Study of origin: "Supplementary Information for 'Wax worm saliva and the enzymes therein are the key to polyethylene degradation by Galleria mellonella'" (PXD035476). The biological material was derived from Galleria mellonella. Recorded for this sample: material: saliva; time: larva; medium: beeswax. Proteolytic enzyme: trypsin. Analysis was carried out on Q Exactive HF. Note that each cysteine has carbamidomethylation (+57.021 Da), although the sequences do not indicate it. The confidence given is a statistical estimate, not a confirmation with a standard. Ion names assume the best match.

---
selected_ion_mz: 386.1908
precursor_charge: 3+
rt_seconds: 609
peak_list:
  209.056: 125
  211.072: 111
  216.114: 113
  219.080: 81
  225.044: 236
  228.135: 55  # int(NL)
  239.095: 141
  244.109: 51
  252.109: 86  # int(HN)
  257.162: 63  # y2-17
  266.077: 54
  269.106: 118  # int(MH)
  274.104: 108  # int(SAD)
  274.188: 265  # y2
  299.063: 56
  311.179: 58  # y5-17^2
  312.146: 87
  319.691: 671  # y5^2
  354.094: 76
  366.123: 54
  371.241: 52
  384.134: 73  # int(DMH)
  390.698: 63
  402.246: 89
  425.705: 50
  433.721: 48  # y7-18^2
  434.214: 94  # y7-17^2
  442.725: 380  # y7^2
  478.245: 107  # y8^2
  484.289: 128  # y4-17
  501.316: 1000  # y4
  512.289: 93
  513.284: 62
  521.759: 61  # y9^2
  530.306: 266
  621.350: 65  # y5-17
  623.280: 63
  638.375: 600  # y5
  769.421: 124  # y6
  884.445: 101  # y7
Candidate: NSADMHNLVR
Match probability: 0.99
Molecular formula: C46H77N17O16S | Mass error: +4.4 ppm | Intensity explained: 69% | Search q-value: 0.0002 | Observed mass: 1155.551 Da | Order not shown by the fragments: N7-L8, V9-R10